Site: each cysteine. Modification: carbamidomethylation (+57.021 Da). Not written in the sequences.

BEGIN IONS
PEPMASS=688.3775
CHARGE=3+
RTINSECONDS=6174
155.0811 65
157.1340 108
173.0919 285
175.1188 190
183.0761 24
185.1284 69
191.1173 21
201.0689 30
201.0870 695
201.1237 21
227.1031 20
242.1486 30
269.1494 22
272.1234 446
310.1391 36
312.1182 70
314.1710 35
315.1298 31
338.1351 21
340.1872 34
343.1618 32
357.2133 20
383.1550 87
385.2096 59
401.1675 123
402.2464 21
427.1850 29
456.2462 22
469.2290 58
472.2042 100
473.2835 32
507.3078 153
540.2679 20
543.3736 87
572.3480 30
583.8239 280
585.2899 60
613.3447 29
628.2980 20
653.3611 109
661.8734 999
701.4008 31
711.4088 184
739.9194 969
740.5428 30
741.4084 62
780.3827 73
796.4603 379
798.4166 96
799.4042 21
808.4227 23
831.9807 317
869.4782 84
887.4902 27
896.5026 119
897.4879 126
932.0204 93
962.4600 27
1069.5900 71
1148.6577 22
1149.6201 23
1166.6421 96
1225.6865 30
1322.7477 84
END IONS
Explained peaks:
175.1188,y(1)
543.3736,y(4)
507.3078,y(8) 2+
1225.6865,y(10)
613.3447,y(10) 2+
1322.7477,y(11)
661.8734,y(11) 2+
711.4088,y(12) 2+
739.9194,y(13) 2+
796.4603,y(14) 2+
831.9807,y(15) 2+
896.5026,y(16) 2+
932.0204,y(17) 2+
201.0870,b(2)
272.1234,b(3)
401.1675,b(4)
472.2042,b(5)
585.2899,b(6)
653.3611,y(11)-NH3 2+
887.4902,y(16)-H2O 2+
183.0761,b(2)-H2O
383.1550,b(4)-H2O
173.0919,a(2)
157.1340,internal AL-CO
185.1284,internal AL
242.1486,internal ALG
310.1391,internal PPD
314.1710,internal EAL
385.2096,internal AEAL
Assignment: AEAEALGVPPDLIEDVLRR
Confidence: 99%
Runners-up: none close
Calculated mass: 2062.1059 Da; Error: +2.3 ppm; Share of listed intensity explained: 78%; Backbone bonds with an ion: 11 of 18; Protein's organism: Escherichia coli; Precursor neutral mass: 2062.111 Da; Order not shown by the fragments: A1-E2, P10-D11, L12-D15, V16-R18

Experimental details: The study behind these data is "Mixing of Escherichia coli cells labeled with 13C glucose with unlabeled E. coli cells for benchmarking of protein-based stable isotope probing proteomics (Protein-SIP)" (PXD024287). The sample was taken from Escherichia coli. Conditions of this sample: strain: K-12; material: cell pellet; medium: M9 minimal medium with glucose. Digestion of the proteins employed trypsin. Precursors were fragmented using HCD; instrument: Q Exactive Plus.